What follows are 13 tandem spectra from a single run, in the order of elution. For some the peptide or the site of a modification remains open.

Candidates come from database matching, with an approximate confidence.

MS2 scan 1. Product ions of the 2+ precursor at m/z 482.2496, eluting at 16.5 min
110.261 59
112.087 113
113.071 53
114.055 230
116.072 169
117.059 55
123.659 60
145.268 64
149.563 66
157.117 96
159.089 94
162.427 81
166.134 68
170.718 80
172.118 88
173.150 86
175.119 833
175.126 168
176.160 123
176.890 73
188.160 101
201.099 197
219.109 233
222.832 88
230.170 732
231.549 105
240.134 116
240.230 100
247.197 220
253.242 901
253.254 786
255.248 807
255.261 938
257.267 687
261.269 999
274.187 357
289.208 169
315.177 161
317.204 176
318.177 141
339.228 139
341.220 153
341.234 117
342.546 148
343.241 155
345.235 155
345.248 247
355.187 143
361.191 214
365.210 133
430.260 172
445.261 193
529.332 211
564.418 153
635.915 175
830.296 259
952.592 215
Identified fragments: none made
Peptide: not identified
Neutral mass: 962.485 Da

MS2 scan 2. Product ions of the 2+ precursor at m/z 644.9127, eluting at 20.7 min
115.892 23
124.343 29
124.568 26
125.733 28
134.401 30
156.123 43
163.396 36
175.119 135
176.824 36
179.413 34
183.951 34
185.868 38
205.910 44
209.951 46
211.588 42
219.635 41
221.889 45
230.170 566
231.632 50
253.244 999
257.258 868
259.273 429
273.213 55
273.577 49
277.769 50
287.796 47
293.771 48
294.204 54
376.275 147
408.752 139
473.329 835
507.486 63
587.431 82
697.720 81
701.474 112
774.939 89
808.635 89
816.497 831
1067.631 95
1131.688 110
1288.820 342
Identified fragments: none made
Peptide: unknown
Neutral mass: 1287.811 Da

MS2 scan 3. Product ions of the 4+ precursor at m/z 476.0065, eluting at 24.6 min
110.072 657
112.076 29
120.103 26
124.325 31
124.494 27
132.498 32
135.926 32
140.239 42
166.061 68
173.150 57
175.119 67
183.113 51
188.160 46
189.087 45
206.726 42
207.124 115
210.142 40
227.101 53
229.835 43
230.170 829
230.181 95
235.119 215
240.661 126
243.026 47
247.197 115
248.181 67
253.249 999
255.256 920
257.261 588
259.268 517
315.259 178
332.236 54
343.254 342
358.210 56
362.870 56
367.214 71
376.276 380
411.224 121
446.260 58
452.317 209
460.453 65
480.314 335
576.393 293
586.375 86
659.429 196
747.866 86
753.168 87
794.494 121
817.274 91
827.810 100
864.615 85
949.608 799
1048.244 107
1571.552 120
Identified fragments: none made
Peptide: no confident match
Neutral mass: 1899.997 Da

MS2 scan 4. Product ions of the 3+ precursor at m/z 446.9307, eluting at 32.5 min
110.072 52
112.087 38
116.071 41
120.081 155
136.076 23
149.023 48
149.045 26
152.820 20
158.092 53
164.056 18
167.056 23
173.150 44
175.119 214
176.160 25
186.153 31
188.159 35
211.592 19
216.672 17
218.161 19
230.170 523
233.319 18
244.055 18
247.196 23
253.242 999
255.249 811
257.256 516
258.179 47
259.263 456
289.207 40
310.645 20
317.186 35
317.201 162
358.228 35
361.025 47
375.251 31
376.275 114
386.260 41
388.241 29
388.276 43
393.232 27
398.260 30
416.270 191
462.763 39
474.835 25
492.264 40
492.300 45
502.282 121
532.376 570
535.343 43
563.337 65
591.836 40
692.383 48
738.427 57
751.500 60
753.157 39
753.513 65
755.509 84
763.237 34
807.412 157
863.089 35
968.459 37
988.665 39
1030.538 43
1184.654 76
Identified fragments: {"y1 +R": 175.119, "y2 +K(tmt)": 532.376, "b1 +(tmt)-S": 317.201, "b2 +V": 416.270, "b3 +F": 563.337, "b4 +E": 692.383, "b5 +D": 807.412, "y1-NH3": 158.092, "y2-NH3++": 258.179, "b2-H2O": 398.260, "a1": 289.207, "a2": 388.276, "a3": 535.343, "Imm-R-NH3": 112.087, "Imm-F": 120.081, "tag ion": 230.170}
Peptide: (tmt)-SVFEDK(tmt)R, 90%
Formula: C54[13C]8H101N13[15N]2O17
Matched intensity: 34%
Backbone bonds with an ion: 6 of 6
Neutral mass: 1337.770 Da

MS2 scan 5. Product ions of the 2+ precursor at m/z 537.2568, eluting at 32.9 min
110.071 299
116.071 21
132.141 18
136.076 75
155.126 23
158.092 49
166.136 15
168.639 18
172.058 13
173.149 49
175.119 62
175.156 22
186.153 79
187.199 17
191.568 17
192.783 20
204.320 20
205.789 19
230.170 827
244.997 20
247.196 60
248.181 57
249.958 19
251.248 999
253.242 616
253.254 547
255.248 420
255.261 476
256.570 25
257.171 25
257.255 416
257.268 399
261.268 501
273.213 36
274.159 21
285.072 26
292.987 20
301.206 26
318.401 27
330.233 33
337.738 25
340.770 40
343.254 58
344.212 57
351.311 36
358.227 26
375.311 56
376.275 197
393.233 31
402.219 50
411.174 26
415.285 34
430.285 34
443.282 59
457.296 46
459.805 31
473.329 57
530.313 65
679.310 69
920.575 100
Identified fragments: {"y1 +R": 175.119, "b1 +[+229.1629]-N": 344.212, "b2 +V": 443.282, "b3 +S": 530.313, "b4 +C[+45.9877]": 679.310, "y1-NH3": 158.092, "a2": 415.285, "Imm-Y": 136.076, "tag ion": 230.170}
Peptide: [+229.1629]-NVSC[+45.9877]YGR, 65%
Neutral mass: 1072.499 Da

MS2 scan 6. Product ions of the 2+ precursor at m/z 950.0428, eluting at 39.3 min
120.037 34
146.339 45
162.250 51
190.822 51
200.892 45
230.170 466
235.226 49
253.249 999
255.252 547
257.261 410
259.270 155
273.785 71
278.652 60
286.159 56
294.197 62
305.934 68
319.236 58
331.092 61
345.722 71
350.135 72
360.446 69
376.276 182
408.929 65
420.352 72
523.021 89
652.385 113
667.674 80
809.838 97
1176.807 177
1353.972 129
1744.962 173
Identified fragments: none made
Peptide: unassigned
Neutral mass: 1898.071 Da

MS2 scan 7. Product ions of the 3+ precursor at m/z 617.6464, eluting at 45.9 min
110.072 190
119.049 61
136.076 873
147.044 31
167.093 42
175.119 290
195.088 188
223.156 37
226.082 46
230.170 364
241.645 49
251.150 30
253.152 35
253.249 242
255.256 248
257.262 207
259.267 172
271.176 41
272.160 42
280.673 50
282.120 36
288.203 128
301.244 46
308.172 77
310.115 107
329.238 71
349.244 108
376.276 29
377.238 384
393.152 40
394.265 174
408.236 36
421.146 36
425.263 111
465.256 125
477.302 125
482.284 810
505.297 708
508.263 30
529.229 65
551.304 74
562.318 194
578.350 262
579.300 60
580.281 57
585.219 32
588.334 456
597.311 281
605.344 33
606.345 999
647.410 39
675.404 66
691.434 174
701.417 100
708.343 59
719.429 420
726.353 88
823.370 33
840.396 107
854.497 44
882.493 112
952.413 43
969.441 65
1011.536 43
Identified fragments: none made
Peptide: unassigned
Neutral mass: 1849.917 Da

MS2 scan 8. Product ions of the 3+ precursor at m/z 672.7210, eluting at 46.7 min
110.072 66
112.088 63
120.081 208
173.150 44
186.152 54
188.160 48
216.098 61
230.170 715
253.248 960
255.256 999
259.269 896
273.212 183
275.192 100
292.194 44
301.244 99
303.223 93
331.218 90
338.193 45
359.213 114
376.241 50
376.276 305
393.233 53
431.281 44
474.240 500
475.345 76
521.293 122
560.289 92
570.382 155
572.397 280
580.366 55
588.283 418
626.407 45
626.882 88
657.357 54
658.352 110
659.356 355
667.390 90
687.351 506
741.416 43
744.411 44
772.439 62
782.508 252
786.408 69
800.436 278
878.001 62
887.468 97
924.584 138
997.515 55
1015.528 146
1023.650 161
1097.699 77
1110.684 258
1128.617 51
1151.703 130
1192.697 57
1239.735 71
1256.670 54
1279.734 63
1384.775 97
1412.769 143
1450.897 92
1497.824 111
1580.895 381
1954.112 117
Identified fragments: none made
Peptide: no confident match
Neutral mass: 2015.141 Da

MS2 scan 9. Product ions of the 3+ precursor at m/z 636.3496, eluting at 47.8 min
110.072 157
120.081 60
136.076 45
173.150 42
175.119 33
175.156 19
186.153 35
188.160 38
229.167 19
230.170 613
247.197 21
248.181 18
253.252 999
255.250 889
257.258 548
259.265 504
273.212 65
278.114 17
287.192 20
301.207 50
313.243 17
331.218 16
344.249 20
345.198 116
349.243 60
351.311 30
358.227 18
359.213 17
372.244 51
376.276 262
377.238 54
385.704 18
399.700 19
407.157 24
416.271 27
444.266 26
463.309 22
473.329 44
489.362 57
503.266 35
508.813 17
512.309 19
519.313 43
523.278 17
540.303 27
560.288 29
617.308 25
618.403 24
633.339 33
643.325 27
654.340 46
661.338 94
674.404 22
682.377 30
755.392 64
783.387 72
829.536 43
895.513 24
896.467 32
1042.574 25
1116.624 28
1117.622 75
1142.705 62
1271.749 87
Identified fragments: {"y1 +K(tmt)": 376.276, "b3 +(tmt)-SAD": 503.266, "b4 +G": 560.288, "b5 +T": 661.338, "b6++ +H": 399.700, "b5-H2O": 643.325, "a5": 633.339, "Imm-H": 110.072, "Imm-F": 120.081, "tag ion": 230.170}
Peptide: (tmt)-SADGTHFITGSLDK(tmt), 45%
Neutral mass: 1906.027 Da

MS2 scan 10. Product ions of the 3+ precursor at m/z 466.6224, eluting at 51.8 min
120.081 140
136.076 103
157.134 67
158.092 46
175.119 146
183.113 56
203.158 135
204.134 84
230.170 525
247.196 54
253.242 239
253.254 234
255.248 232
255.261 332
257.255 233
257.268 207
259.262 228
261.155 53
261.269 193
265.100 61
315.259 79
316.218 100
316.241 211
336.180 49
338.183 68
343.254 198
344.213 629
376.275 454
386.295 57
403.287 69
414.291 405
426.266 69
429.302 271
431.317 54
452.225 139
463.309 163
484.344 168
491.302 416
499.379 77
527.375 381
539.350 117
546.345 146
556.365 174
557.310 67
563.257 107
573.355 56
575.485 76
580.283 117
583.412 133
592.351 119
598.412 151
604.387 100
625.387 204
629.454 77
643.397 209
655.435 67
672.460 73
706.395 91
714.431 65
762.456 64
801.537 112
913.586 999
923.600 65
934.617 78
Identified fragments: none made
Peptide: none found
Neutral mass: 1396.845 Da

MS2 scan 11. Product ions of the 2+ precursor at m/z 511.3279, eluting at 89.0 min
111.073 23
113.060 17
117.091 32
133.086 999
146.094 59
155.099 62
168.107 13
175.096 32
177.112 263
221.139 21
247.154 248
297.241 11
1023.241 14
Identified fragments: none made
Peptide: no confident match
Neutral mass: 1020.641 Da

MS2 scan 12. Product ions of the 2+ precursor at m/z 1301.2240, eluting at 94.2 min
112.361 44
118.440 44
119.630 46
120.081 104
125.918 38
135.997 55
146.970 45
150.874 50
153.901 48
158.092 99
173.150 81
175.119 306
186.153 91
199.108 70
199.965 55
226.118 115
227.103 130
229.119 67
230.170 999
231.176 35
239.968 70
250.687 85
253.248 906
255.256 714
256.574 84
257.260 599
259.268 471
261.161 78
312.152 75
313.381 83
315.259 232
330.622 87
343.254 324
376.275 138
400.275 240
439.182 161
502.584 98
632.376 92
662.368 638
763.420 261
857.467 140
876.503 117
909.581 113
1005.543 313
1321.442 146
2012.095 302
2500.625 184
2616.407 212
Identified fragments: {"y1 +R": 175.119, "y7": 857.467, "b1 +(tmt)-L": 343.254, "b2 +G": 400.275, "b4 +FD": 662.368, "b5 +T": 763.420, "b6 +I": 876.503, "b7 +E": 1005.543, "y1-NH3": 158.092, "a1": 315.259, "Imm-F": 120.081, "tag ion": 230.170}
Peptide: (tmt)-LGFDTIELNVGSLGVPEETLLR, 90%
Formula: C114[13C]4H194N27[15N]O37
Matched intensity: 40%
Backbone bonds with an ion: 8 of 21
Neutral mass: 2600.433 Da

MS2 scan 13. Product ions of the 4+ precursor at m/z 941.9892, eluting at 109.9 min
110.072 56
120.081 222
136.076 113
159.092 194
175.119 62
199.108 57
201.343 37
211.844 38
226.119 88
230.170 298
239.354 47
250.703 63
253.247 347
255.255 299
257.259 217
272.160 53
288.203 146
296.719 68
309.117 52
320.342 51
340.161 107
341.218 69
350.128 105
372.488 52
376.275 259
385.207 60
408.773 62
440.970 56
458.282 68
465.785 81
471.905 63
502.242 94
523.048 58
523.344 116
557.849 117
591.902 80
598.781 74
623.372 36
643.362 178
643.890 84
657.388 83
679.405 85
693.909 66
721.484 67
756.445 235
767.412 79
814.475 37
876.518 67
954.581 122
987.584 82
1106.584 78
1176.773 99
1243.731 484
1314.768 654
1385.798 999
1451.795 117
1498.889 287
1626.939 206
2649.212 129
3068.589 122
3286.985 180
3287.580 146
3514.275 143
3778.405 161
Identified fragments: {"y1 +K(tmt)": 376.275, "y4 +FED": 767.412, "b4++": 465.785, "b6++ +AI": 557.849, "b7 +E": 1243.731, "b8 +A": 1314.768, "b9 +A": 1385.798, "b10 +I": 1498.889, "b11 +Q": 1626.939, "internal AIEA": 385.207, "Imm-F": 120.081, "Imm-W": 159.092, "tag ion": 230.170}
Peptide: (tmt)-K(tmt)IDDAIEAAIQWLDSNQLAEADEFEDK(tmt), 90%
Formula: C158[13C]12H265N36[15N]3O56
Matched intensity: 44%
Backbone bonds with an ion: 9 of 26
Neutral mass: 3763.928 Da

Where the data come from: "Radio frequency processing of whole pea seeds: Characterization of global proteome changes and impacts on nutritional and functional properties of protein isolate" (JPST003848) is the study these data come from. In terms of species, the sample is from Lathyrus oleraceus subsp. oleraceus. The digest was prepared with trypsin. Acquisition instrument: Q Exactive.